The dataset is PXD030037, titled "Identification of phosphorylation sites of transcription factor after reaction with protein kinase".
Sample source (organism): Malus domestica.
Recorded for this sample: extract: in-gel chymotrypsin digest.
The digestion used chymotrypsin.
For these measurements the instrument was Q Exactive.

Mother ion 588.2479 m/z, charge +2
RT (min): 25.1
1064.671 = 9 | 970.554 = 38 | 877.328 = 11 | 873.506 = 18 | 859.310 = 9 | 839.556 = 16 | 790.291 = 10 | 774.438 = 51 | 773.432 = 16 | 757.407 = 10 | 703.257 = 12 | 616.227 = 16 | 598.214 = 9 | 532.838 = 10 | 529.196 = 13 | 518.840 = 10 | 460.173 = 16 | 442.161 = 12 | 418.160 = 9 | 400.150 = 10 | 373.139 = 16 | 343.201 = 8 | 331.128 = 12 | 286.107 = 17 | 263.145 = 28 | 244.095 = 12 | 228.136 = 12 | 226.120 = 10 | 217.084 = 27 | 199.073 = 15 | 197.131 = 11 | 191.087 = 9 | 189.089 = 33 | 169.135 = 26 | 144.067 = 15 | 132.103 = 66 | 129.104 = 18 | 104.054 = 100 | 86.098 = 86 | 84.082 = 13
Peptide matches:
  DTSSSSSSSSML [moderate]
Labelled peaks:
86.098 → imm. L/I
104.054 → imm. M
132.103 → y1
189.089 → a2
199.073 → b2-H2O
217.084 → b2
263.145 → y2
286.107 → b3-H2O
373.139 → b4-H2O
460.173 → b5-H2O